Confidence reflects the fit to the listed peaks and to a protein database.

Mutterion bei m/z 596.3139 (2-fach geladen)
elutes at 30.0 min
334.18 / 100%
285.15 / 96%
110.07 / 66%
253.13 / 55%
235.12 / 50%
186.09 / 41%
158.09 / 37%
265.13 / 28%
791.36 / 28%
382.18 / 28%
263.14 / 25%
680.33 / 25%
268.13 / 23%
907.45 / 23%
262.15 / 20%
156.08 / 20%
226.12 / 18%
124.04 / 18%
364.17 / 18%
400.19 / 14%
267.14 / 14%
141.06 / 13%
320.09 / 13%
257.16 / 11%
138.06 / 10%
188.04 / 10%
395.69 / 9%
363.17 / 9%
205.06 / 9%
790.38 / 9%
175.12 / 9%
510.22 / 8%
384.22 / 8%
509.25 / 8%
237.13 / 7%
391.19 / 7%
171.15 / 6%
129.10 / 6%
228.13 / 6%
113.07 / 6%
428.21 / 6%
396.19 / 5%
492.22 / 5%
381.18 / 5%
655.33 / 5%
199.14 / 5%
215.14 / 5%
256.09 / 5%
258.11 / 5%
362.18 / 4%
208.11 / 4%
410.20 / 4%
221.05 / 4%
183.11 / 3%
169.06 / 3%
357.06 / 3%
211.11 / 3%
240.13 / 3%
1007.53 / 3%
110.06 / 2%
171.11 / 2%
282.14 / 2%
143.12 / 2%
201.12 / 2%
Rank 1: NAVVQGLEQPH
Confidence in the match: fairly high
Formula: C51H82N16O17 | Theoretical neutral mass: 1190.6044 Da | Backbone bonds with an ion: 8 of 10
Identified fragments:
* 285.15 = b3
* 110.07 = imm. H
* 253.13 = y2
* 235.12 = y2-H2O
* 186.09 = b2
* 158.09 = a2
* 791.36 = y7-NH3
* 680.33 = y6
* 268.13 = b3-NH3
* 907.45 = y8
* 156.08 = y1
* 226.12 = internal QP
* 267.14 = b3-H2O
* 257.16 = a3
* 138.06 = y1-H2O
* 395.69 = y7-H2O++
* 363.17 = y3-H2O
* 790.38 = y7-H2O
* 510.22 = y4
* 384.22 = b4
* 171.15 = internal VV-CO
* 228.13 = internal VQ
* 428.21 = internal QGLE
* 396.19 = y7-NH3++
* 492.22 = y4-H2O
* 381.18 = y3
* 199.14 = internal VV
* 258.11 = internal EQ
* 169.06 = b2-NH3
* 171.11 = internal AV
* 143.12 = internal AV-CO

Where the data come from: Sample species: Homo sapiens. MS2 fragmentation method: HCD.